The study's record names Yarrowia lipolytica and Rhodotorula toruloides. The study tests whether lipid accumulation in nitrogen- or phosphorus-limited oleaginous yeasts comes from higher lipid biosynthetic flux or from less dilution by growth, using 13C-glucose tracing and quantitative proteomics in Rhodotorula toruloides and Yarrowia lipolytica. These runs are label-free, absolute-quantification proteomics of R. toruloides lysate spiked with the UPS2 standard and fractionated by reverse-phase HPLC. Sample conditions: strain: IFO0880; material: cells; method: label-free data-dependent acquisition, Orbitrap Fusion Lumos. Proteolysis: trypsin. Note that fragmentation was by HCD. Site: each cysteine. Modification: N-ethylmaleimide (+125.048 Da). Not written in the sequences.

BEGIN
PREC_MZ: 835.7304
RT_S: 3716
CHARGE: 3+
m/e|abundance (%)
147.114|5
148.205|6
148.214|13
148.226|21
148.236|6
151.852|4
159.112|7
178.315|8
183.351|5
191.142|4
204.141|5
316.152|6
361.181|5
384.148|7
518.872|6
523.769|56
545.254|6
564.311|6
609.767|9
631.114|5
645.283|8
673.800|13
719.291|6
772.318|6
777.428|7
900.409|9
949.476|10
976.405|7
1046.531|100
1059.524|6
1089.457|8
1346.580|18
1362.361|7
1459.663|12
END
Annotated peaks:
147.114  y1
159.112  a2
316.152  b3
523.769  y10^2+
564.311  y5
609.767  b10^2+
645.283  b11^2+
673.800  b12^2+
719.291  b6-18
777.428  y7
949.476  y9
976.405  b8
1046.531  y10
1346.580  b12
1459.663  b13
Match: SVEM[Oxidation]HHE[Dehydrated]QLEAGLPGDNVGFNVK
Confidence in the match: 35%
Not ruled out: S[Dehydrated]VEM[Oxidation]HHEQLEAGLPGDNVGFNVK (prob. 15%); SVE[Dehydrated]M[Oxidation]HHEQLEAGLPGDNVGFNVK (prob. 15%); SVEM[Oxidation]HHEQLE[Dehydrated]AGLPGDNVGFNVK (prob. 5%); none of these (prob. 30%)
Too few site-determining ions to place the modification firmly.
Observed mass: 2504.169 Da